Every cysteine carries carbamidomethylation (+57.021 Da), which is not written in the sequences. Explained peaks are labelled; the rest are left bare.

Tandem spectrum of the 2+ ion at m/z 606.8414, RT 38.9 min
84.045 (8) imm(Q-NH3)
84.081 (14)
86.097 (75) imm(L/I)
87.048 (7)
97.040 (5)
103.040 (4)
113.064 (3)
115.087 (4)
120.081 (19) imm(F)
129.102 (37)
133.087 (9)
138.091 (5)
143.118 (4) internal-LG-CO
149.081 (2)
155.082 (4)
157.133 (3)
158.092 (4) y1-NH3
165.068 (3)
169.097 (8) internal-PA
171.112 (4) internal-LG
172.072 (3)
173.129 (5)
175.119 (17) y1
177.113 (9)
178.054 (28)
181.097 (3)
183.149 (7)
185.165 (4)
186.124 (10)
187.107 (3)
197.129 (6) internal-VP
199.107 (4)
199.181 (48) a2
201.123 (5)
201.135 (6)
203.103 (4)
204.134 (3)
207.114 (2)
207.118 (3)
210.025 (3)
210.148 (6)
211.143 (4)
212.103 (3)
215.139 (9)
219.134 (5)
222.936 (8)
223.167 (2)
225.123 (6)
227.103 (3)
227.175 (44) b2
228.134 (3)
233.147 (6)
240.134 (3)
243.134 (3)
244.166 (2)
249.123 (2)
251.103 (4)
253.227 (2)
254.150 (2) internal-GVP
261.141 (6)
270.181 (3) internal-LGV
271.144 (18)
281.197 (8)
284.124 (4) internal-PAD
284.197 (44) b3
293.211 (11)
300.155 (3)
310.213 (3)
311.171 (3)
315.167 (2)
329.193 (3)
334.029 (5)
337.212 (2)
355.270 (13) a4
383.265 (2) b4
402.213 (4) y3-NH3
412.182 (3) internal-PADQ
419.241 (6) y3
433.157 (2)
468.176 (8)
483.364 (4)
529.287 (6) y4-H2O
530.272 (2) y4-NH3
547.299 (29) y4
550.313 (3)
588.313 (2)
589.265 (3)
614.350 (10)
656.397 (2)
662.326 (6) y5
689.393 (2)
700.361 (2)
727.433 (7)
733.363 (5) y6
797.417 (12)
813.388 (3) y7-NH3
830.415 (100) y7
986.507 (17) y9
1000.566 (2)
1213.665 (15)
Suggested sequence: LLGVPADQPFR
Posterior probability: 99%
Chemical formula: C56H89N15O15; Calculated mass: 1211.6663 Da; Intensity explained: 54%; Protein: Uncharacterized protein (LOC112276155, A0A2K1IJV1); Position in protein: 75-85; Order not shown by the fragments: P9-F10

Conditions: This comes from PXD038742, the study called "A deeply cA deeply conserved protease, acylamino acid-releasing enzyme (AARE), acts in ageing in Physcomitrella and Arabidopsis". Conditions of this sample: organism: Physcomitrella patens. The protein sample was treated with trypsin for digestion. Mass spectrometer: Q Exactive.